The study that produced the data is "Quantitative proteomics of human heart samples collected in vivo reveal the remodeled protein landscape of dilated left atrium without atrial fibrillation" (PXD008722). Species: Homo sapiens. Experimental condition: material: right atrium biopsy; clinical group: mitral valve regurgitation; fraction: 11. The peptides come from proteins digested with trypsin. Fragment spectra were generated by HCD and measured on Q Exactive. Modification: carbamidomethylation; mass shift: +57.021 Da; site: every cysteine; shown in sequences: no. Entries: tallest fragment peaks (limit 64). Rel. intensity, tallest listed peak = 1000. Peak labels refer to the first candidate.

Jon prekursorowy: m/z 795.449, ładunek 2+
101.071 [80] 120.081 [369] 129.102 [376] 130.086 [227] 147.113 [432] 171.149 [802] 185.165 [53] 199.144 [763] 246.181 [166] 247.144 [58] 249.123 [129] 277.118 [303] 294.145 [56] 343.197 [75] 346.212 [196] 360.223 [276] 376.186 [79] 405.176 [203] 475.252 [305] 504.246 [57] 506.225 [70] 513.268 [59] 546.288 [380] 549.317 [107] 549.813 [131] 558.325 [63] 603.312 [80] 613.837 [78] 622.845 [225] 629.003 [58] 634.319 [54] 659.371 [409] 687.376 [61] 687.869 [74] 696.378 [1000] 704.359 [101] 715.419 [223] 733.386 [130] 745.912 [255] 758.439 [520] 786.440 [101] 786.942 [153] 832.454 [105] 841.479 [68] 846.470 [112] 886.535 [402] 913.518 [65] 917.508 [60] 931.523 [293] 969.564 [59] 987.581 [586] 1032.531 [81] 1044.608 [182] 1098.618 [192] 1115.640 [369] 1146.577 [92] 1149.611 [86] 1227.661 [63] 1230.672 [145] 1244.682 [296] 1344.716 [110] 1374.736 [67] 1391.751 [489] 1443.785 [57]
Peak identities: 101.071 immonium Q | 120.081 immonium F | 129.102 y1-H2O | 130.086 y1-NH3 | 147.113 y1 | 171.149 a2 | 199.144 b2 | 246.181 y2 | 247.144 internal VF | 249.123 internal FE-CO | 277.118 internal FE | 343.197 y3-NH3 | 346.212 b3 | 360.223 y3 | 376.186 internal VFE | 405.176 internal FEQ | 475.252 b4 | 504.246 internal VFEQ | 506.225 internal FEQT | 546.288 y5 | 549.317 b10-H2O 2+ | 549.813 b10-NH3 2+ | 558.325 b10 2+ | 603.312 b5 | 613.837 y11-H2O 2+ | 622.845 y11 2+ | 659.371 y6 | 687.376 y12-H2O 2+ | 687.869 y12-NH3 2+ | 696.378 y12 2+ | 704.359 b6 | 745.912 y13 2+ | 758.439 y7 | 786.440 precursor-H2O 2+ | 786.942 precursor-H2O 2+ 13C | 832.454 b7 | 886.535 y8 | 913.518 b8-H2O | 931.523 b8 | 969.564 y9-H2O | 987.581 y9 | 1044.608 b9 | 1098.618 b10-NH3 | 1115.640 b10 | 1227.661 y11-NH3 | 1230.672 b11 | 1244.682 y11 | 1344.716 b12 | 1374.736 y12-NH3 | 1391.751 y12 | 1443.785 b13
Likeliest peptide: VVFEQTKVIADNVK
Reliability: near certain
PTMs: none; Calculated monoisotopic mass: 1588.8825 Da; Explained intensity: 91%; Bonds covered: 13 of 13; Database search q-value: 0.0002; From protein: Triosephosphate isomerase (TPI1, P60174); Location: 143-156; Protein's organism: Homo sapiens; Order not fixed by the main ion series: none